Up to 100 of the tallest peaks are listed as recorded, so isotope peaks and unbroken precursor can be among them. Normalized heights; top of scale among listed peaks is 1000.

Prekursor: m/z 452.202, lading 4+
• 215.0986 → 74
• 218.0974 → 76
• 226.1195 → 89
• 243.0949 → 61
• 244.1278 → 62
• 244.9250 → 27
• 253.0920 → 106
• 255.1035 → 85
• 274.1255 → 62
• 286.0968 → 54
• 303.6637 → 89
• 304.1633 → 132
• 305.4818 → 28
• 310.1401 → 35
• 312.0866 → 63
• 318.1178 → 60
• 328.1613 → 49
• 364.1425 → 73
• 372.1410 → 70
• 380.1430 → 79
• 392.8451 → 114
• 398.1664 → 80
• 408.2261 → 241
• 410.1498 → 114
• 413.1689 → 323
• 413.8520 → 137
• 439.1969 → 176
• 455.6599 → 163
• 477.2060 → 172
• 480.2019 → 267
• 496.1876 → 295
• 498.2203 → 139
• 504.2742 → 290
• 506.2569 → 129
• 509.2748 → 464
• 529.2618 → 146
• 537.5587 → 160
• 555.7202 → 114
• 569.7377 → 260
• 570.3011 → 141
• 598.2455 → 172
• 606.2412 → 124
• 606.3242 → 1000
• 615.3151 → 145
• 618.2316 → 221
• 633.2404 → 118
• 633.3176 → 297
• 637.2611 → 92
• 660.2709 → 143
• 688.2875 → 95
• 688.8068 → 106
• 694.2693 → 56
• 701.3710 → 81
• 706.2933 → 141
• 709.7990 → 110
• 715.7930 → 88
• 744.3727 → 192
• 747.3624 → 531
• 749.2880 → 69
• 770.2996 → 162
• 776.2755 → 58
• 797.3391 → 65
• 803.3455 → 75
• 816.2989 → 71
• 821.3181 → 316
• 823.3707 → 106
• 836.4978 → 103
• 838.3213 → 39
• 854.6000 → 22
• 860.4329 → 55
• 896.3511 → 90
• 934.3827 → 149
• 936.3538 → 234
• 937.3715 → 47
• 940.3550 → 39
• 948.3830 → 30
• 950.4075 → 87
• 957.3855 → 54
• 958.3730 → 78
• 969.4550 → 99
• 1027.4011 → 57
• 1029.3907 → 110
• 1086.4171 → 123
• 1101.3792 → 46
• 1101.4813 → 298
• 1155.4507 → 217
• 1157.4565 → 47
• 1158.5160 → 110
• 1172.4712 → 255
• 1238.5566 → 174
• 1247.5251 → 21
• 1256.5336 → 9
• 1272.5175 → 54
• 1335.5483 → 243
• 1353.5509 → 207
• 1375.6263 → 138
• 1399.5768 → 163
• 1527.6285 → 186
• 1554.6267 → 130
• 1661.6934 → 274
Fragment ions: y2 +ER = 304.16 | b2 +LC(+57.02) = 274.13 | b10 = 1101.48 | b11 +G = 1158.52 | b12++ +D = 637.26 | y7-NH3 = 688.29 | y14-NH3++ = 709.80 | b12-NH3 = 1256.53
Peptide call: LC(+57.02)PPDDSTKSGDSAAER
Conf.: 0.90
Formula: C71H116N22O31S; Bond coverage: 5 of 16; Source protein: Regulator of nonsense transcripts 3B (UPF3B, Q9BZI7); Species: Homo sapiens; Neutral mass: 1804.779 Da

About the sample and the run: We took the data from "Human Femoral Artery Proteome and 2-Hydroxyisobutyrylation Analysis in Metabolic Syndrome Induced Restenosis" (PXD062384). The sample material stems from Homo sapiens. Protease used: trypsin. Instrument for these spectra: timsTOF Pro. Note that fragments of known charge are reported as if singly charged.